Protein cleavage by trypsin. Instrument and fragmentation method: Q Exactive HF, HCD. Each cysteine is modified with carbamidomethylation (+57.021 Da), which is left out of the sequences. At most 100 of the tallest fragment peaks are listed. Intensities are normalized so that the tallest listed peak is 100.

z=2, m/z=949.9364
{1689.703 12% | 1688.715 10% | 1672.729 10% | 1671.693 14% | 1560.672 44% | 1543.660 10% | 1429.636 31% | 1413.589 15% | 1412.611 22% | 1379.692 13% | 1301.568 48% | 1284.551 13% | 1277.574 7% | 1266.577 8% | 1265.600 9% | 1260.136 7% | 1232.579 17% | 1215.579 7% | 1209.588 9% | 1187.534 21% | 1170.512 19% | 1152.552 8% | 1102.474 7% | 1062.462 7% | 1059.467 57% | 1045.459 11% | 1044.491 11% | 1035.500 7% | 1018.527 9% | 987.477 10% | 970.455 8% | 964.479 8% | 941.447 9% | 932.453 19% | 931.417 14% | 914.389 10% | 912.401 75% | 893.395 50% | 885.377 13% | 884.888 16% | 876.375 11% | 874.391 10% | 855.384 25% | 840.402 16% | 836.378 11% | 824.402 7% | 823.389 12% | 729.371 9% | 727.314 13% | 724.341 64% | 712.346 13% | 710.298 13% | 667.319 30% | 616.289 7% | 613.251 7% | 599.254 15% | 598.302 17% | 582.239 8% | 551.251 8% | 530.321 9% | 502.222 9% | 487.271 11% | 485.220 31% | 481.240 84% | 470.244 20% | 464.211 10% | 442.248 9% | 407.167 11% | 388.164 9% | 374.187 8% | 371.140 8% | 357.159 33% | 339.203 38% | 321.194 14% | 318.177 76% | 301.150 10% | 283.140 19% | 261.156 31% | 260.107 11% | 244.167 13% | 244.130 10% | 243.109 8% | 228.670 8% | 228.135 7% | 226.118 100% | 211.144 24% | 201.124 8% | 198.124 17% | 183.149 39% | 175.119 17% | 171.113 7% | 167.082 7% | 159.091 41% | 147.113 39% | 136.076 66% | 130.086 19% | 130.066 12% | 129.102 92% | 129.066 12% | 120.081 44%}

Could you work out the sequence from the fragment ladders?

The precursor ion (m/z 949.9364, charge 2+) has a neutral mass of 1897.858 Da.

The y ions, taken from the C-terminus, build up from water plus a proton (19.018):
y1 147.113: +128.095 = K
y2 261.156: +114.043 = N
y3 318.177: +57.021 = G
y4 481.240: +163.063 = Y
y5 667.319: +186.079 = W
y6 724.341: +57.022 = G
y7 855.384: +131.043 = M
y8 912.401: +57.017 = G
y9 1059.467: +147.066 = F
y10 1187.534: +128.067 = Q
y11 1301.568: +114.034 = N
y12 1429.636: +128.068 = Q
y13 1560.672: +131.036 = M
y14 1688.715: +128.043 = Q
Subtract the last y ion from the whole peptide (MH+): 210.15 = tentatively L/I + P, order unknown

b series, read from the N-terminus, starting from a proton (1.007):
b2 211.144: +210.137 = tentatively L/I + P, order unknown
b3 339.203: +128.059 = Q
b4 470.244: +131.041 = M
b5 598.302: +128.058 = Q
b6 712.346: +114.044 = N
b7 840.402: +128.056 = Q
b8 987.477: +147.075 = F
b9 1044.491: +57.014 = G

So far the sequence reads <210.137>QMQNQFGMGWYGNK, with masses in place of the unread parts.

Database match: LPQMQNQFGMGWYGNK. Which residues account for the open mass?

The gap of 210.137 is LP, calculated 210.137.
Calculated mass 1897.860 Da; observed 1897.858 Da.

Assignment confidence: 0.99
Labelled peaks:
ion	m/z
y1	147.113
y2	261.156
y3	318.177
y4	481.240
y5	667.319
y6	724.341
y7	855.384
y8	912.401
y9	1059.467
y10	1187.534
y11	1301.568
y12	1429.636
y13	1560.672
y14	1688.715
y15(2+)	893.395
b2	211.144
b3	339.203
b4	470.244
b5	598.302
b6	712.346
b7	840.402
b8	987.477
b9	1044.491
y1-H2O	129.102
y1-NH3	130.086
y2-NH3	244.130
y3-NH3	301.150
y4-NH3	464.211
y10-NH3	1170.512
y11-NH3	1284.551
y12-NH3	1412.611
y13-NH3	1543.660
y14-NH3	1671.693
y15-NH3(2+)	884.888
b3-H2O	321.194
b8-NH3	970.455
a2	183.149
a4	442.248
internal PQ-CO	198.124
internal PQ	226.118
internal QN	243.109
internal QM	260.107
internal PQM	357.159
internal QMQ	388.164
internal PQMQ	485.220
internal PQMQNQ	727.314
imm(F)	120.081
imm(Y)	136.076
imm(W)	159.091